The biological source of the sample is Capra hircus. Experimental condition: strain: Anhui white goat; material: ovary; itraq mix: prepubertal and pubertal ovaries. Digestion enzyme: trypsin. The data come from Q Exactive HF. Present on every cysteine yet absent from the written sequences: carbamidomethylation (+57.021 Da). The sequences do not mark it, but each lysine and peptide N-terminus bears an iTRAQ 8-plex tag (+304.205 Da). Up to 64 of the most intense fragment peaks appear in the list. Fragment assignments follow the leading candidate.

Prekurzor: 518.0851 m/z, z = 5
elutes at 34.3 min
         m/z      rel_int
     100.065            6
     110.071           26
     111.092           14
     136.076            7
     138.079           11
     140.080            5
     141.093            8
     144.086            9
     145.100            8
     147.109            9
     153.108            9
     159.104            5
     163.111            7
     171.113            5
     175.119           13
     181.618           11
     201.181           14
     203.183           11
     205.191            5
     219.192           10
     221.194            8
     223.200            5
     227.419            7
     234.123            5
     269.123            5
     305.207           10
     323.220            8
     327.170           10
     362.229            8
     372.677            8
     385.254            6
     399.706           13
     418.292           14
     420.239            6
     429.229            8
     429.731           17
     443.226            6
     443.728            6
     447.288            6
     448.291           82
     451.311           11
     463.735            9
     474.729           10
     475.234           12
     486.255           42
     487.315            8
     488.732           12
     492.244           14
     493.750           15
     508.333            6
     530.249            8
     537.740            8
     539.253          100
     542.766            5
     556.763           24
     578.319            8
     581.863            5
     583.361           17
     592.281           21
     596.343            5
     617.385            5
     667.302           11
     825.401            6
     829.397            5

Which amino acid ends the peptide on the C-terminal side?
Arginine, R.

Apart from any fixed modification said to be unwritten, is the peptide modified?
No reportable modification.

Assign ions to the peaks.
- H immonium, 110.071
- y1, 175.119
- b1, 362.229
- y3, 385.254
- b5++, 399.706
- b6++, 463.735
- b7++, 492.244
- y6++, 508.333
- b8++, 556.763
- y7++, 581.863
- y5, 583.361
- b9++, 592.281
- b3, 596.343
- y8++, 617.385

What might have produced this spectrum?
GPHSDQGEAAVAFKPTPLR, fairly high, 90%

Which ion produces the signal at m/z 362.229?
The ion at m/z 362.229 is b1, corresponding to the first residue (G), charge 1+.